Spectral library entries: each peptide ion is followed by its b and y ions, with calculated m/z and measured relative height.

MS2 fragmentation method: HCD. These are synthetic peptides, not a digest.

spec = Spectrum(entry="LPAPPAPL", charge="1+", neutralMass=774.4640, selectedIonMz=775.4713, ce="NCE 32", msms={
    211.1441: (5, "b2"),
    229.1547: (13, "y2"),
    282.1812: (2, "b3"),
    300.1918: (2, "y3"),
    379.2340: (13, "b4"),
    397.2445: (6, "y4"),
    476.2867: (2, "b5"),
    494.2973: (100, "y5"),
    547.3239: (17, "b6"),
    565.3344: (4, "y6"),
    662.3872: (4, "y7")
})

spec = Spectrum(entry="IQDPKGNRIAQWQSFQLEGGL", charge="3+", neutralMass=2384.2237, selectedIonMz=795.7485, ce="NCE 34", msms={
    132.1019: (100, "y1"),
    189.1234: (64, "y2"),
    242.1499: (46, "b2"),
    246.1448: (28, "y3"),
    357.1768: (56, "b3"),
    375.1874: (11, "y4"),
    454.2296: (4, "b4"),
    488.2715: (8, "y5"),
    611.3386: (21, "b11(2+)"),
    616.3301: (4, "y6"),
    704.3782: (15, "b12(2+)"),
    763.3985: (5, "y7"),
    768.4075: (30, "b13(2+)"),
    811.9235: (38, "b14(2+)"),
    885.4577: (22, "b15(2+)"),
    909.4901: (6, "b8"),
    949.4870: (22, "b16(2+)"),
    1093.6113: (7, "b10"),
    1221.6698: (12, "b11"),
    1407.7491: (6, "b12")
})

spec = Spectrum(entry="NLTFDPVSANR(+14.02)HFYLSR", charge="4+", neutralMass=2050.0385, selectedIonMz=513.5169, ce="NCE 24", msms={
    228.1343: (21, "b2"),
    329.1819: (3, "b3"),
    375.2350: (2, "y3"),
    422.2230: (2, "y10(3+)"),
    487.5967: (66, "y12(3+)"),
    505.2564: (27, "b13(3+)"),
    525.9391: (38, "y13(3+)"),
    538.2984: (3, "y4"),
    553.7963: (3, "y8(2+)"),
    574.9619: (43, "y14(3+)"),
    589.3149: (7, "y9(2+)"),
    591.2773: (1, "b5"),
    608.6444: (100, "y15(3+)"),
    632.8309: (48, "y10(2+)"),
    646.3391: (6, "y16(3+)"),
    682.3651: (6, "y11(2+)"),
    688.3301: (1, "b6"),
    730.8915: (75, "y12(2+)"),
    788.4050: (73, "y13(2+)"),
    861.9391: (4, "y14(2+)")
})

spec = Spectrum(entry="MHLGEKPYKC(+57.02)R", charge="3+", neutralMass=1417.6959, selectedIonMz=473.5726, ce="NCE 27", msms={
    175.1190: (1, "y1"),
    269.1067: (48, "b2"),
    335.1496: (2, "y2"),
    362.1840: (15, "y5(2+)"),
    382.1907: (12, "b3"),
    426.2314: (13, "y6(2+)"),
    463.2446: (5, "y3"),
    490.7527: (2, "y7(2+)"),
    519.2635: (37, "y8(2+)"),
    568.2548: (4, "b5"),
    575.8055: (100, "y9(2+)"),
    626.3079: (4, "y4"),
    644.3350: (20, "y10(2+)"),
    696.3497: (2, "b6"),
    723.3607: (17, "y5"),
    1037.5197: (1, "y8")
})

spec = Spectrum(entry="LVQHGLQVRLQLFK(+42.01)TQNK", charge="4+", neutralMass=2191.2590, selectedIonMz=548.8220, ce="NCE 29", msms={
    147.1128: (17, "y1"),
    213.1598: (14, "b2"),
    261.1557: (26, "y2"),
    330.6874: (14, "y5(2+)"),
    341.2183: (4, "b3"),
    389.2143: (12, "y3"),
    404.2216: (11, "y6(2+)"),
    424.9227: (14, "b11(3+)"),
    478.2773: (3, "b4"),
    490.2620: (59, "y4"),
    516.3091: (5, "b9(2+)"),
    535.2987: (5, "b5"),
    581.3350: (5, "y9(2+)"),
    618.0233: (27, "y15(3+)"),
    636.8804: (100, "b11(2+)"),
    648.3828: (12, "b6"),
    660.3675: (65, "y5"),
    660.7094: (6, "y16(3+)"),
    693.4224: (89, "b12(2+)"),
    693.7322: (34, "y17(3+)"),
    708.9197: (18, "y11(2+)"),
    766.9567: (24, "b13(2+)"),
    772.9490: (18, "y12(2+)"),
    807.4359: (18, "y6"),
    858.0018: (23, "y14(2+)"),
    926.5312: (15, "y15(2+)")
})

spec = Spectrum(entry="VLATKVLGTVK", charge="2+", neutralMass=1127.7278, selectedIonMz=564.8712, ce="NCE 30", msms={
    147.1128: (94, "y1"),
    213.1598: (14, "b2"),
    246.1812: (41, "y2"),
    284.1969: (6, "b3"),
    347.2289: (28, "y3"),
    385.2445: (20, "b4"),
    391.7604: (5, "b8(2+)"),
    404.2504: (100, "y4"),
    442.2842: (21, "b9(2+)"),
    513.3395: (14, "b5"),
    517.3344: (89, "y5"),
    612.4079: (33, "b6"),
    616.4028: (73, "y6"),
    725.4920: (21, "b7"),
    782.5134: (15, "b8"),
    883.5612: (92, "b9"),
    982.6295: (44, "b10")
})

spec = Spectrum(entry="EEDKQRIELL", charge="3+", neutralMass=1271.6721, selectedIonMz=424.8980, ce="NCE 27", msms={
    132.1019: (100, "y1"),
    245.1860: (8, "y2"),
    259.0925: (6, "b2"),
    374.1194: (2, "b3"),
    393.6907: (5, "b6(2+)"),
    450.2327: (5, "b7(2+)"),
    507.8008: (5, "y8(2+)"),
    514.7540: (65, "b8(2+)"),
    571.2960: (36, "b9(2+)"),
    899.4581: (2, "b7"),
    1028.5007: (9, "b8")
})

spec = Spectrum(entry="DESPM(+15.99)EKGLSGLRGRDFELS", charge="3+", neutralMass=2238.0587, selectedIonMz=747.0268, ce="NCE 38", msms={
    106.0499: (8, "y1"),
    219.1339: (9, "y2"),
    245.0768: (100, "b2"),
    332.1089: (12, "b3"),
    429.1616: (3, "b4"),
    502.2237: (4, "b9(2+)"),
    575.3042: (6, "y10(2+)"),
    618.8202: (8, "y11(2+)"),
    675.3622: (24, "y12(2+)"),
    703.8730: (84, "y13(2+)"),
    767.9205: (71, "y14(2+)"),
    832.4418: (76, "y15(2+)"),
    905.9595: (11, "y16(2+)"),
    954.4858: (12, "y17(2+)"),
    998.0018: (5, "y18(2+)")
})

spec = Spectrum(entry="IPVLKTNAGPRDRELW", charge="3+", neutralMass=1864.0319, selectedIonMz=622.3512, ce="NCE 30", msms={
    211.1441: (21, "b2"),
    310.2125: (17, "b3"),
    423.2966: (3, "b4"),
    603.3250: (3, "y4"),
    607.3073: (3, "y10(2+)"),
    657.8311: (34, "y11(2+)"),
    721.8786: (52, "y12(2+)"),
    778.4206: (100, "y13(2+)"),
    827.9548: (65, "y14(2+)"),
    876.4812: (41, "y15(2+)")
})